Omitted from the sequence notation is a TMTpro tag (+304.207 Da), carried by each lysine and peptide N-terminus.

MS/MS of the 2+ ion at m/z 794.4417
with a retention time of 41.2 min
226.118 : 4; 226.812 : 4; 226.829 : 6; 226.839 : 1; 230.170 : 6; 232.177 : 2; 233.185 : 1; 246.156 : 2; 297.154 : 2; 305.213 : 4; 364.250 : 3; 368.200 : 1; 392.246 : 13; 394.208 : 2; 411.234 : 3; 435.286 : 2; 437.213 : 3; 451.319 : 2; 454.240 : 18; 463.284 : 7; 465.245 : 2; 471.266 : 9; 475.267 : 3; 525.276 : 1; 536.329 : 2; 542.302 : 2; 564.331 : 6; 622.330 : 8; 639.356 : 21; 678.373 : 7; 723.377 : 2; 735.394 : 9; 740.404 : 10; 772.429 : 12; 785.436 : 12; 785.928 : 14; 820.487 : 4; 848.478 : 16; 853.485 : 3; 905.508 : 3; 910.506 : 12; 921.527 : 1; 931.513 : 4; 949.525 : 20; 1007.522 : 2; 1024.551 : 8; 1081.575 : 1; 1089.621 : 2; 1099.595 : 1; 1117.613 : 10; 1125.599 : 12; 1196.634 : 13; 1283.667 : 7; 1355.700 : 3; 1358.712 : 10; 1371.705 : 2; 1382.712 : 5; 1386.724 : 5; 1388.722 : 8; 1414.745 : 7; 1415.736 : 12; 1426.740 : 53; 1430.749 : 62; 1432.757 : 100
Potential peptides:
#1 SATNGLTPAPQAR	99%
Formula: C61[13C]7H115N19[15N]2O22
Calculated mass: 1586.8701 Da
Precursor mass error: -0.8 ppm
Explained intensity: 45%
Bond coverage: 10 of 12
Order not shown by the fragments: P10-Q11, A12-R13
Peak identities: 226.118 [int. PQ], 246.156 [y2], 297.154 [int. APQ], 305.213 [cleaved tag], 364.250 [a1], 392.246 [b1], 394.208 [int. PAPQ], 435.286 [a2], 454.240 [y4-NH3], 463.284 [b2], 465.245 [int. PAPQA], 471.266 [y4], 525.276 [y5-NH3], 536.329 [a3], 542.302 [y5], 564.331 [b3], 622.330 [y6-NH3], 639.356 [y6], 678.373 [b4], 723.377 [y7-NH3], 735.394 [b5], 740.404 [y7], 785.436 [parent-H2O(2+)], 785.928 [parent-NH3(2+)], 820.487 [a6], 848.478 [b6], 853.485 [y8], 910.506 [y9], 921.527 [a7], 931.513 [b7-H2O], 949.525 [b7], 1007.522 [y10-NH3], 1024.551 [y10], 1089.621 [a9], 1099.595 [b9-H2O], 1117.613 [b9], 1125.599 [y11], 1196.634 [y12]

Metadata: The digest was prepared with trypsin. Data were collected on Orbitrap Fusion Lumos.